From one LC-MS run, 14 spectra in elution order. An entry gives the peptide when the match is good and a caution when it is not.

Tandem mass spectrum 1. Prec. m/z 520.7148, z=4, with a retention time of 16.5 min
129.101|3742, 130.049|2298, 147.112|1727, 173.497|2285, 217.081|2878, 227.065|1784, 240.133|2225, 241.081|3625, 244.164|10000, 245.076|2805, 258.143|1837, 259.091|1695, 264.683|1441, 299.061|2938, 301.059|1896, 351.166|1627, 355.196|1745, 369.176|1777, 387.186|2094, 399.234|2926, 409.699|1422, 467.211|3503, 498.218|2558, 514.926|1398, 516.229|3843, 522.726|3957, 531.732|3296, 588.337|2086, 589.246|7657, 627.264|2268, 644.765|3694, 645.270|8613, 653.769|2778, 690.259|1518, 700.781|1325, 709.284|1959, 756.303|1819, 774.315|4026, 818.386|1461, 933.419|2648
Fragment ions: y1 at 147.112, y2 at 244.164, y5 at 588.337, y7 at 818.386, y7++ at 409.699, y8 at 933.419, y8++ at 467.211, y9++ at 531.732, y10++ at 589.246, y11++ at 653.769, b2 at 258.143, b3 at 387.186, b4 at 516.229, b5 at 645.270, b6 at 774.315, y1-H2O at 129.101, y3-H2O at 355.196, y9-H2O++ at 522.726, y11-H2O++ at 644.765, y12-H2O++ at 709.284, b2-H2O at 240.133, b3-H2O at 369.176, b4-H2O at 498.218, b5-H2O at 627.264, b6-H2O at 756.303, int(ED-CO) at 217.081, int(ED-H2O) at 227.065, int(EE-H2O) at 241.081, int(ED) at 245.076, int(EE) at 259.091
ID: KEEEEEEDEDDDSKEPK - 0.99

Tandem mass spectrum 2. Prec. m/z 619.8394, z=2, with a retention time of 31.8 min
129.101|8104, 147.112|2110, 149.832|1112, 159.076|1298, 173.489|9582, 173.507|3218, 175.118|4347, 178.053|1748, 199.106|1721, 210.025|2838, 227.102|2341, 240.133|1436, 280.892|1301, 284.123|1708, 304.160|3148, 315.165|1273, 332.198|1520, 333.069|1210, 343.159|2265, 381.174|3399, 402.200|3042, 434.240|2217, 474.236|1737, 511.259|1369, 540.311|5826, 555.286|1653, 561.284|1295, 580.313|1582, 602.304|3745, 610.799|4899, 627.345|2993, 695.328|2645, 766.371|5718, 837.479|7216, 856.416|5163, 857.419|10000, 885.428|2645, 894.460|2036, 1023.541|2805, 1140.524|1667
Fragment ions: y1 at 147.112, y5 at 540.311, y6 at 627.345, y8 at 837.479, y10 at 1023.541, b4 at 402.200, y1-H2O at 129.101, b2-NH3 at 199.106, int(DAP) at 284.123, int(KDA) at 315.165
ID: SKDAPISPPAQK - 0.90

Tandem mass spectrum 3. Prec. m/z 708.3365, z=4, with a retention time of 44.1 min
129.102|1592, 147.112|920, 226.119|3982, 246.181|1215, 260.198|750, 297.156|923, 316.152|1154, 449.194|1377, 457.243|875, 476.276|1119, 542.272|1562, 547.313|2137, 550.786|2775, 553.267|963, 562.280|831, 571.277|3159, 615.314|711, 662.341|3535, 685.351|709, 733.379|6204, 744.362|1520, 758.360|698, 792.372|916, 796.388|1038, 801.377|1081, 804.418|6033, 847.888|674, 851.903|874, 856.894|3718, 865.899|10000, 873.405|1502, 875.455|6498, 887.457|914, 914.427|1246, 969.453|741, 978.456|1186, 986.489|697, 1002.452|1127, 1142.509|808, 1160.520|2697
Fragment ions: y1 at 147.112, y2 at 246.181, y4 at 476.276, y5 at 547.313, y6 at 662.341, y7 at 733.379, y8 at 804.418, y9 at 875.455, y11++ at 550.786, b5 at 457.243, b7 at 615.314, b8 at 744.362, b9 at 873.405, b10 at 1002.452, b12 at 1160.520, b16++ at 801.377, b17++ at 865.899, b18++ at 914.427, b19++ at 978.456, b23++ at 1142.509, y1-H2O at 129.102, y10-NH3 at 986.489, y11-NH3++ at 542.272, b16-H2O++ at 792.372, b17-H2O++ at 856.894, b19-H2O++ at 969.453, int(PQ) at 226.119, int(PQA) at 297.156, int(PKESE) at 571.277
ID: KAEGAGTEEEGTPKESEPQAAADATEVK - 0.99

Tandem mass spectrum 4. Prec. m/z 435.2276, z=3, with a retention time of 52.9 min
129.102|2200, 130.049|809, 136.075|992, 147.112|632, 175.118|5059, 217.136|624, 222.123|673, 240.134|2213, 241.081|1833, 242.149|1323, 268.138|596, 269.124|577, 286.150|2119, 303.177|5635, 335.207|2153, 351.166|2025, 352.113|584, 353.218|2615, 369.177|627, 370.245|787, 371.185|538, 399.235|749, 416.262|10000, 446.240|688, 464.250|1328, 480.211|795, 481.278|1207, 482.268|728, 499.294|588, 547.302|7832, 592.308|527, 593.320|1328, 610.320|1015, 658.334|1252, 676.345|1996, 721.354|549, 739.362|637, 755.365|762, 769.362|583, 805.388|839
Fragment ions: y1 at 175.118, y2 at 303.177, y3 at 416.262, y4 at 547.302, y5 at 676.345, y6 at 805.388, y2-NH3 at 286.150, y3-NH3 at 399.235, y5-H2O at 658.334, b2-H2O at 240.134, b3-H2O at 353.218, b4-H2O at 481.278, b5-H2O at 610.320, b6-H2O at 739.362, int(LQ) at 242.149, int(KLQ) at 370.245
ID: EKLQEEMLQR - 0.99

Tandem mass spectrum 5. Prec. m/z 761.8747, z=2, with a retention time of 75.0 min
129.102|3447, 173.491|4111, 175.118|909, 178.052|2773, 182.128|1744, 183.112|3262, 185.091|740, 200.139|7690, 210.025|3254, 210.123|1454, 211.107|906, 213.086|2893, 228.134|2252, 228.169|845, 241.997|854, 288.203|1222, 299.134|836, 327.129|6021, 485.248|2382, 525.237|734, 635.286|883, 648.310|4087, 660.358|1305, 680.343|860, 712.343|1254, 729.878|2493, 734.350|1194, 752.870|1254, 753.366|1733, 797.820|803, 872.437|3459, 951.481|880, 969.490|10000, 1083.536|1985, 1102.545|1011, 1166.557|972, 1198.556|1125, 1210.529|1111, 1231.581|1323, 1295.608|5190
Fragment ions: y6 at 660.358, y8 at 872.437, y9 at 969.490, y9++ at 485.248, y10 at 1083.536, y11 at 1198.556, y12 at 1295.608, y12++ at 648.310, b2 at 228.134, y1-H2O at 129.102, y9-H2O at 951.481, b2-H2O at 210.123, b2-NH3 at 211.107, a2 at 200.139, p-H2O++ at 752.870, p-NH3++ at 753.366, int(PD-CO) at 185.091, int(PD) at 213.086, int(PDN) at 327.129
ID: QVPDNPPDLEEAAK - 0.90

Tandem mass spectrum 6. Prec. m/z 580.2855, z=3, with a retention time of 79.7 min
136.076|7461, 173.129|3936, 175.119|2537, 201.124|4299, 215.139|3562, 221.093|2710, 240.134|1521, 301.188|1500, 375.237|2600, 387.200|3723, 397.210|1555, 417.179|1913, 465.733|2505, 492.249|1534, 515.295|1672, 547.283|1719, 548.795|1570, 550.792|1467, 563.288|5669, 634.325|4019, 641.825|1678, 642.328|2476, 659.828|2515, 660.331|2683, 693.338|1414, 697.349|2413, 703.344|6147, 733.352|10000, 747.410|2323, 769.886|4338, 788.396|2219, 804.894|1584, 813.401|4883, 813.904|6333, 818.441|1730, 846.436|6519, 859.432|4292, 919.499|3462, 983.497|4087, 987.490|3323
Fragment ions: y1 at 175.119, y3 at 387.200, y4 at 515.295, y7 at 859.432, y8 at 987.490, y9++ at 550.792, y11++ at 659.828, y12++ at 703.344, y14++ at 788.396, b2 at 221.093, imm(Y) at 136.076, y11++ M+1 at 660.331
ID: YGISSMIQSQEKPDR - 0.99
Looks chimeric with: LSGAQADLHIGEGDSIR/3 at m/z 580.30, with b2 at 201.124, y3 at 375.237, y5 at 547.283, y7 at 733.352, y8 at 846.436, y9 at 983.497

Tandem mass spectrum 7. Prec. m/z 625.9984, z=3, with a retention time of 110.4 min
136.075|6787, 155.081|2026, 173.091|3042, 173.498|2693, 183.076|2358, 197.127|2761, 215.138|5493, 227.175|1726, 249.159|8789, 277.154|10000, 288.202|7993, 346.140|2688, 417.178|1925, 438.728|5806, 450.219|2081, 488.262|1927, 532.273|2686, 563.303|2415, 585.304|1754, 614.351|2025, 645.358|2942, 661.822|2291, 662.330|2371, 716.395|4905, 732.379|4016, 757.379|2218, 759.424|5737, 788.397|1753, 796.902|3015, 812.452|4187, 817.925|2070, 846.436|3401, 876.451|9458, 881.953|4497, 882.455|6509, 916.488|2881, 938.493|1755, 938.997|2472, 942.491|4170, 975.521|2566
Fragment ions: y2 at 288.202, y4 at 532.273, y5 at 645.358, y6 at 716.395, y8 at 942.491, y11++ at 661.822, b8-H2O at 916.488, a2 at 215.138, p++ at 938.493, p++ M+1 at 938.997
ID: EIVVIHQDPEALEDIR - 0.90

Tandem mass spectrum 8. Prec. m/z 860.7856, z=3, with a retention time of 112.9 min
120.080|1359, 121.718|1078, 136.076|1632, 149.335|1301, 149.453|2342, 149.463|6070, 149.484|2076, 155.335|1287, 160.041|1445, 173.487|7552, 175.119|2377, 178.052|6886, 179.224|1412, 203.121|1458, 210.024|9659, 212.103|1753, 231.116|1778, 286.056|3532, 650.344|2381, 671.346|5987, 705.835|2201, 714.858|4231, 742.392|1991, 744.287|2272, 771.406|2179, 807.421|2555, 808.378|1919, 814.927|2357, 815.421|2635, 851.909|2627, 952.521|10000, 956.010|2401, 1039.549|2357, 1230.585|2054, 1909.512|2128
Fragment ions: y1 at 175.119, y6 at 671.346, y7 at 742.392, y9 at 952.521, y10 at 1039.549, b12++ at 650.344, b13++ at 714.858, b14++ at 771.406, b15++ at 814.927, imm(Y) at 136.076
ID: KADGPRPSLDYVELSPLAPSSPQR - 0.90

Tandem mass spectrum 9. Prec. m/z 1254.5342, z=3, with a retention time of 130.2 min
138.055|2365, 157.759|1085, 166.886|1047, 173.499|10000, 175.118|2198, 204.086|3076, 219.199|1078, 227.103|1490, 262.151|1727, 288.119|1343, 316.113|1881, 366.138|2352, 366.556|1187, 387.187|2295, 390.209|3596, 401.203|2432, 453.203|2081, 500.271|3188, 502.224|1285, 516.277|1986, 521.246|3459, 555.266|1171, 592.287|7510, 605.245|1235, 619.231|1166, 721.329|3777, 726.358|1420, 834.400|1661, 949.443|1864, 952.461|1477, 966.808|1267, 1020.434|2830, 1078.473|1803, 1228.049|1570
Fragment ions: y1 at 175.118, y2 at 262.151, y3 at 390.209, y4 at 521.246, y5 at 592.287, y6 at 721.329, y8 at 949.443, y9 at 1078.473, b4 at 387.187, b5 at 500.271, b9 at 952.461, int(PE) at 227.103, int(TDA) at 288.119, int(EEG) at 316.113, int(TDAL) at 401.203
ID: VTDALPEPEPAGAMAASEEGEEEEDEEDLEAMQSR - 0.90

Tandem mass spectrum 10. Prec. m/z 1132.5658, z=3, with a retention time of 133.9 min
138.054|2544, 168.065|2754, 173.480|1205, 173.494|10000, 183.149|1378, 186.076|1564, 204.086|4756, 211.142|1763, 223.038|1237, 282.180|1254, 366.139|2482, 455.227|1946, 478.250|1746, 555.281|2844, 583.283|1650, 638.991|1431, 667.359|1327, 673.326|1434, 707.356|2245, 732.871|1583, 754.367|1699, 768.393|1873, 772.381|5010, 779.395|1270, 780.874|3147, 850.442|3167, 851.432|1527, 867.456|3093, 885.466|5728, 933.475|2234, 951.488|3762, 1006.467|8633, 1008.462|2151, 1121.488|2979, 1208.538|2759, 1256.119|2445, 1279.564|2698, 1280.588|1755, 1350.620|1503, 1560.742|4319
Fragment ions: y4 at 478.250, y7 at 707.356, y10 at 1006.467, y11 at 1121.488, y12 at 1208.538, y13 at 1279.564, y14 at 1350.620, y16 at 1560.742, y16++ at 780.874, y26++ at 1256.119, b8 at 772.381, b9 at 885.466, b3-H2O at 282.180, b6-H2O at 555.281, b8-H2O at 754.367, b9-H2O at 867.456, int(IP-CO) at 183.149, int(IP) at 211.142
ID: VSLGDTAQIPSALQGPQATPLAASDPSDSAATTEK - 0.90

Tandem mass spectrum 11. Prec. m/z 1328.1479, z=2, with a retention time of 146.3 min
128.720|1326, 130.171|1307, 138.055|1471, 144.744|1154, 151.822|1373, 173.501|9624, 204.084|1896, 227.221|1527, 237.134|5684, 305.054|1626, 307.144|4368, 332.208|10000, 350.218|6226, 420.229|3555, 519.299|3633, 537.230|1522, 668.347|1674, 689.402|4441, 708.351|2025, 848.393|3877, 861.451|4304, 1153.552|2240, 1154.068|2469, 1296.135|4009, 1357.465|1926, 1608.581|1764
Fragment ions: y2 at 307.144, y3 at 420.229, y4 at 519.299, y6 at 689.402, y8 at 861.451, y21++ at 1153.552, b2 at 237.134, b3 at 350.218, b6 at 708.351, b15++ at 848.393, b3-H2O at 332.208
ID: HVIPM[Oxidation]NPNTDDLFNAVGDGIVLC[Carbamidomethyl]K - 0.90

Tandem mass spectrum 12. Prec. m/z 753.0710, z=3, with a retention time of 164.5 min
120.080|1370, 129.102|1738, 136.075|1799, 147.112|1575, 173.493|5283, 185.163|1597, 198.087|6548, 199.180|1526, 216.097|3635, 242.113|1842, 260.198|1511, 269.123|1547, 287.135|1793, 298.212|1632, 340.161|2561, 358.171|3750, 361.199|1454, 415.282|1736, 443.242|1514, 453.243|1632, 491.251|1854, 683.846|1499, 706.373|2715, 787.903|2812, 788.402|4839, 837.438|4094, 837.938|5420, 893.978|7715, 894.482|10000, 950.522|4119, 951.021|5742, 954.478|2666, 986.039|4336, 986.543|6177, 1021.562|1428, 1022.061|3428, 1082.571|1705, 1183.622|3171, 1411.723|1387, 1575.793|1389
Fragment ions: y1 at 147.112, y2 at 260.198, y8 at 954.478, y9 at 1082.571, y10 at 1183.622, y12 at 1411.723, y12++ at 706.373, y13++ at 787.903, y14++ at 837.438, y15++ at 893.978, y16++ at 950.522, y17++ at 986.039, y18++ at 1021.562, b3 at 216.097, b4 at 287.135, b5 at 358.171, y1-H2O at 129.102, b3-H2O at 198.087, b4-H2O at 269.123, b5-H2O at 340.161, b6-H2O at 453.243, int(AII) at 298.212, int(IVYD) at 491.251, imm(F) at 120.080, imm(Y) at 136.075, y13++ M+1 at 788.402, y14++ M+1 at 837.938, y15++ M+1 at 894.482, y16++ M+1 at 951.021, y17++ M+1 at 986.543, y18++ M+1 at 1022.061
ID: GSAAAIIVYDITKEETFSTLK - 0.99

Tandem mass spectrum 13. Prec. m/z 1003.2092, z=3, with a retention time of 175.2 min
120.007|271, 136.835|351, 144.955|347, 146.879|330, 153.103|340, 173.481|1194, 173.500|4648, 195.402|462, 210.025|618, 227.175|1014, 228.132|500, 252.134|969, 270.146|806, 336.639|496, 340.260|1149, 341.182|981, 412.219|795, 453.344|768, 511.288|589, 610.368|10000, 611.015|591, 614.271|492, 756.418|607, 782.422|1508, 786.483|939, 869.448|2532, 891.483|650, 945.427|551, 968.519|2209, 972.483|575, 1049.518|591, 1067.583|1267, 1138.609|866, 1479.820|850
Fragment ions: y6 at 610.368, y8 at 782.422, y9 at 869.448, y10 at 968.519, y11 at 1067.583, y12 at 1138.609, b2 at 227.175, b3 at 340.260, b4 at 453.344, b7 at 786.483, int(PGP) at 252.134, int(PTA) at 270.146, int(APTA) at 341.182, int(PTAAA) at 412.219, int(PTAAAV) at 511.288
ID: LLLLFADPTASASASAPTAAAVVSGDPGPALR - 0.90

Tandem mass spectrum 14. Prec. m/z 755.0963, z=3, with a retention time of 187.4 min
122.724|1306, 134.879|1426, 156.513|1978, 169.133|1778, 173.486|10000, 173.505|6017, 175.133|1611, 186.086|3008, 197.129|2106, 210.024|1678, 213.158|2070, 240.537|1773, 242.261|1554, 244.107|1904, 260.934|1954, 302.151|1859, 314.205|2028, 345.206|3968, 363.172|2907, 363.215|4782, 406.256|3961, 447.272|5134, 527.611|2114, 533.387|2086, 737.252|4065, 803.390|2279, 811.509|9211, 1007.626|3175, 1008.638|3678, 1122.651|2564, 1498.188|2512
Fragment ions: y8 at 811.509, y8++ at 406.256, y10 at 1007.626, y11 at 1122.651, b2 at 186.086, y3-NH3 at 314.205, y9-NH3++ at 447.272, int(MAV) at 302.151
ID: GQVSEMAVLLIDPVPQIAALAK - 0.60

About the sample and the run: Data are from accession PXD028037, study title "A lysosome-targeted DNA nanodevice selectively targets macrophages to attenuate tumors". The sample material stems from Mus musculus. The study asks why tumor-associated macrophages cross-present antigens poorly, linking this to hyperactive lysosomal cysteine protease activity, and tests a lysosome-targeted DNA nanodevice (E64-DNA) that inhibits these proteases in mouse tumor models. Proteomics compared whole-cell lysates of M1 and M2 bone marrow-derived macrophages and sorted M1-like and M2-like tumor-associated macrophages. Peptides were produced with trypsin as the protease. Fragmentation was carried out by HCD, with Orbitrap Fusion Lumos as the instrument.